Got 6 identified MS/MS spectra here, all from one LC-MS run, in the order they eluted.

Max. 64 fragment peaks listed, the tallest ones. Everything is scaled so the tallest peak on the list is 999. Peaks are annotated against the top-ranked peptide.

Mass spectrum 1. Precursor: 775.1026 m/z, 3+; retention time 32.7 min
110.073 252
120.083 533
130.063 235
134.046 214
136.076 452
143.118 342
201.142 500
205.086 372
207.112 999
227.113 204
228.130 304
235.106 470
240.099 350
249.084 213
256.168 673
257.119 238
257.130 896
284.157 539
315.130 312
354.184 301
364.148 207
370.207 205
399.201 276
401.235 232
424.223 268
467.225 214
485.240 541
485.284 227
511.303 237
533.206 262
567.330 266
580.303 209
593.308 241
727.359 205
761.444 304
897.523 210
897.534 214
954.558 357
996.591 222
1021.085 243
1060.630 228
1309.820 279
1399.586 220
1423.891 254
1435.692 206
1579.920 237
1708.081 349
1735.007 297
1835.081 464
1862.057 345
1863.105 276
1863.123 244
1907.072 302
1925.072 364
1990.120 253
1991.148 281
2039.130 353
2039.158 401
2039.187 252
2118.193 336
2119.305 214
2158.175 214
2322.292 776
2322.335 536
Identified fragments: [(134.046, "y1"), (205.086, "y2"), (256.168, "a3"), (284.157, "b3"), (315.130, "y3-H2O"), (370.207, "internal LQQ"), (467.225, "b5-H2O"), (485.240, "b5"), (580.303, "b6-H2O"), (727.359, "b7"), (954.558, "y17-H2O++"), (1579.920, "y14-NH3"), (1735.007, "b16"), (1835.081, "a17"), (1863.105, "b17"), (1991.148, "b18")]
ID: (+42.01)-AGLNSLEAVKRKIQALQQQAD
P(correct): 0.90
Chemical formula: C99H171N31O33; Monoisotopic mass: 2322.2656 Da; Bond coverage: 8 of 20

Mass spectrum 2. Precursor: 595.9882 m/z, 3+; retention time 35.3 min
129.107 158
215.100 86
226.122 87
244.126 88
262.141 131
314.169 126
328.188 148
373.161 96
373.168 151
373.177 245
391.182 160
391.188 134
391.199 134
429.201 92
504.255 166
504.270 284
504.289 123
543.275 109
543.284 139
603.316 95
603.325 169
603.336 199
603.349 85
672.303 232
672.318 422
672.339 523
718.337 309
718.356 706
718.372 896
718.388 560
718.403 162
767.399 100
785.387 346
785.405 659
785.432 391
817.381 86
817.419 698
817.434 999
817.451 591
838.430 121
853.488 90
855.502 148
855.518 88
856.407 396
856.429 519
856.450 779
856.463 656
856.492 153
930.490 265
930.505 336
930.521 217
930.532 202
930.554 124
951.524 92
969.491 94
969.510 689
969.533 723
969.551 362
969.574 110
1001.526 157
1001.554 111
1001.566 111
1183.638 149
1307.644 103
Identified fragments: [(226.122, "b2-H2O"), (244.126, "b2"), (262.141, "y2"), (314.169, "internal ELA"), (328.188, "internal LVD"), (373.168, "y3-H2O"), (391.182, "y3"), (429.201, "internal LADE"), (504.270, "y4"), (543.275, "b5"), (603.336, "y5"), (672.318, "b6"), (718.356, "y6"), (767.399, "b7-H2O"), (785.405, "b7"), (817.434, "y7"), (838.430, "b8-H2O"), (856.450, "b8"), (930.521, "y8"), (951.524, "b9-H2O"), (969.533, "b9"), (1001.554, "y9"), (1183.638, "b11")]
ID: KDLADELALVDVIEDK
P(correct): 0.99
Chemical formula: C78H132N18O29; Monoisotopic mass: 1784.9408 Da; Bond coverage: 11 of 15

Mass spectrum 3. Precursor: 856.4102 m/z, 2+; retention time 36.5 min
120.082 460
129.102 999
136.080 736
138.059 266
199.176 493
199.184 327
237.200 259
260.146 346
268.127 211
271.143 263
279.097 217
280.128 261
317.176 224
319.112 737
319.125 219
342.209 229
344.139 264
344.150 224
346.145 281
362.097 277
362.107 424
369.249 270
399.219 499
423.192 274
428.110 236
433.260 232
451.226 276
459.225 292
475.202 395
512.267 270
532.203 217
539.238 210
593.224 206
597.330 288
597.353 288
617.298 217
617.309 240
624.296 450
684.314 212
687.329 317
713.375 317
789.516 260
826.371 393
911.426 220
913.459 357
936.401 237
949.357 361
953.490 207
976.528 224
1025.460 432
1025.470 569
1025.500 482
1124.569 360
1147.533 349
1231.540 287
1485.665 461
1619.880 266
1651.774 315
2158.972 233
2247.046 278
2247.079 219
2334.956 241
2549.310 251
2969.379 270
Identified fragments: [(120.082, "F immonium"), (199.184, "a2"), (280.128, "y3"), (342.209, "b3"), (624.296, "y6"), (687.329, "b6"), (826.371, "y8"), (936.401, "y9-H2O"), (1025.470, "y10"), (1124.569, "y11"), (1485.665, "y14")]
ID: LIDDMVAQAMKSEGGF
P(correct): 0.90
Chemical formula: C73H118N18O25S2; Monoisotopic mass: 1710.7957 Da; Bond coverage: 7 of 15

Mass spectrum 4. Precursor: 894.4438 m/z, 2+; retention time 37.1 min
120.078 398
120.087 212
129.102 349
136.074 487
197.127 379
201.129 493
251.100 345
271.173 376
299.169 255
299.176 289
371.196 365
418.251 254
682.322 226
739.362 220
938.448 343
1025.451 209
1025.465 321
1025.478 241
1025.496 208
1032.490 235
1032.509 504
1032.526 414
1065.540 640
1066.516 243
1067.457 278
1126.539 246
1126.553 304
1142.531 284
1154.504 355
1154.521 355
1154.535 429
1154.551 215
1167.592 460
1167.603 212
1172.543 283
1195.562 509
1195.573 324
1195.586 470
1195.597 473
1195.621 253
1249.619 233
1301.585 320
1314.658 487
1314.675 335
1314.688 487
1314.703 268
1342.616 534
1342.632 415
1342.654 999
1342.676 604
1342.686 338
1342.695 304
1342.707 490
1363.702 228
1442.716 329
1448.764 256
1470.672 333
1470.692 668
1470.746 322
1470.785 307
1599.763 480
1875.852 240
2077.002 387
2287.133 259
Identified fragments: [(120.078, "F immonium"), (136.074, "Y immonium"), (271.173, "a4"), (299.169, "b4"), (1032.509, "b10"), (1142.531, "y9"), (1167.592, "a11"), (1195.573, "b11"), (1314.658, "a12"), (1342.632, "b12"), (1442.716, "a13"), (1470.692, "b13"), (1599.763, "b14")]
ID: AGGLFSIDRDYFQEIG
P(correct): 0.90
Chemical formula: C81H118N20O26; Monoisotopic mass: 1786.8526 Da; Bond coverage: 7 of 15

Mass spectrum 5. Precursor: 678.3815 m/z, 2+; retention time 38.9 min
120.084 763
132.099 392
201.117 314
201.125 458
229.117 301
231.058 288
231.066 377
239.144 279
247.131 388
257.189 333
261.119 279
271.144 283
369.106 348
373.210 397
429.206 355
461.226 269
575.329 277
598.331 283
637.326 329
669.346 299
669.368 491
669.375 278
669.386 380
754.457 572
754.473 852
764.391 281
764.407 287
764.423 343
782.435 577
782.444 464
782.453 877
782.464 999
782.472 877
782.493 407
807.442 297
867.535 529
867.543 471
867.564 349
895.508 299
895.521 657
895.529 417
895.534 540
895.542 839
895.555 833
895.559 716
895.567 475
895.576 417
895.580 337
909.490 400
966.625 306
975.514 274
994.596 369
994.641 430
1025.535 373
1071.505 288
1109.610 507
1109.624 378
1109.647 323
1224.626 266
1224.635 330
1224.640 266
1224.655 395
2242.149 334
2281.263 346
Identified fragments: [(132.099, "y1"), (229.117, "y2-H2O"), (247.131, "y2"), (461.226, "y4"), (598.331, "b6"), (669.368, "b7"), (669.375, "parent-H2O++"), (669.386, "y6-H2O"), (754.457, "a8"), (764.423, "b8-H2O"), (782.453, "b8"), (867.543, "a9"), (895.534, "b9"), (994.596, "b10"), (1109.624, "b11"), (1224.655, "b12")]
ID: DVGGRIAIIVDDI
P(correct): 0.99
Chemical formula: C59H102N16O20; Monoisotopic mass: 1354.7456 Da; Bond coverage: 7 of 12

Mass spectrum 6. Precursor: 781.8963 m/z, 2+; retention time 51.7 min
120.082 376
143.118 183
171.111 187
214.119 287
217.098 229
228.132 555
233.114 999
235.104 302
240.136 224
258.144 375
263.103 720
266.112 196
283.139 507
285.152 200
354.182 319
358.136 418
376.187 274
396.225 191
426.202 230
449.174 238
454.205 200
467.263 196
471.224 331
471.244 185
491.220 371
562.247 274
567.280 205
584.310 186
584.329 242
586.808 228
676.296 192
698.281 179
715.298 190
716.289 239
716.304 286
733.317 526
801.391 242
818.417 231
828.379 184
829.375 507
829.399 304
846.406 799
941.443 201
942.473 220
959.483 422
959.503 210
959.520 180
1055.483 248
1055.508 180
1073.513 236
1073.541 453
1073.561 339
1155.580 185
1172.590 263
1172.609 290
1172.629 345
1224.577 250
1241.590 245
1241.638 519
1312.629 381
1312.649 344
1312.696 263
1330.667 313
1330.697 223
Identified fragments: [(120.082, "F immonium"), (143.118, "internal GI-CO"), (171.111, "internal GI"), (214.119, "internal NV"), (228.132, "internal LN"), (233.114, "y2"), (240.136, "internal VSA-H2O"), (258.144, "internal VSA"), (263.103, "b2"), (285.152, "internal NGI"), (358.136, "internal DANG"), (376.187, "b3"), (491.220, "b4"), (562.247, "b5"), (676.296, "b6"), (715.298, "b7-H2O"), (716.289, "b7-NH3"), (733.317, "b7"), (818.417, "a8"), (829.375, "b8-NH3"), (846.406, "b8"), (959.483, "b9"), (1055.508, "b10-H2O"), (1155.580, "b11-NH3"), (1172.590, "b11"), (1312.649, "b13-H2O"), (1330.667, "b13")]
ID: FDIDANGILNVSAVD
P(correct): 0.99
Chemical formula: C68H107N17O25; Monoisotopic mass: 1561.7624 Da; Bond coverage: 10 of 14

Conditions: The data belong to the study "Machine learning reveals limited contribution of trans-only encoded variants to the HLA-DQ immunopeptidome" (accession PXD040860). Sample species: Homo sapiens. There was no protease digestion in this experiment. These spectra were measured on TripleTOF 5600.